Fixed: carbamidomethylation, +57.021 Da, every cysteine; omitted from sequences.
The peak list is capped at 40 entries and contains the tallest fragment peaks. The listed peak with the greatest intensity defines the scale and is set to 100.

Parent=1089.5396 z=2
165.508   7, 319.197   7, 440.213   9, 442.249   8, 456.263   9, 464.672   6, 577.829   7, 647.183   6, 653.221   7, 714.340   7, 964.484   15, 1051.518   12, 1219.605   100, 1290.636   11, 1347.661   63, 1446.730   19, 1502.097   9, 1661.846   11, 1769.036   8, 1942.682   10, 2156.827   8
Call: LSTQSSQVGAPASGPASAGTFTR [good]
Mass error: -3.0 ppm; Explained intensity: 67%; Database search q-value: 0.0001; From protein: chitinase (LOC115585718, A0A671UVJ1); Taxon: Sparus aurata; Stretches of unproven order: L1-Q7, P11-A12, G14-R23
Assignments:
165.508   7 [?], 319.197   7 [?], 440.213   9 [?], 442.249   8 [?], 456.263   9 [?], 464.672   6 [?], 577.829   7 [?], 647.183   6 [?], 653.221   7 [?], 714.340   7 [b7-H2O], 964.484   15 [y10], 1051.518   12 [y11], 1219.605   100 [y13], 1290.636   11 [y14], 1347.661   63 [y15], 1446.730   19 [y16], 1502.097   9 [?], 1661.846   11 [?], 1769.036   8 [?], 1942.682   10 [?], 2156.827   8 [?]

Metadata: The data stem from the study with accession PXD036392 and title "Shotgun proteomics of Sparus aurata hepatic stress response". This one is from Sparus aurata. Liver proteins extracted in urea/thiourea/CHAPS, cleaned up, SP3 digestion with Trypsin/LysC; 500 ng peptides on nanoLC (50 cm C18 EASY-Spray) coupled to Q Exactive, positive-mode DDA top-10 HCD, label-free. For digestion, trypsin was used. Mass spectrometer used: Q Exactive.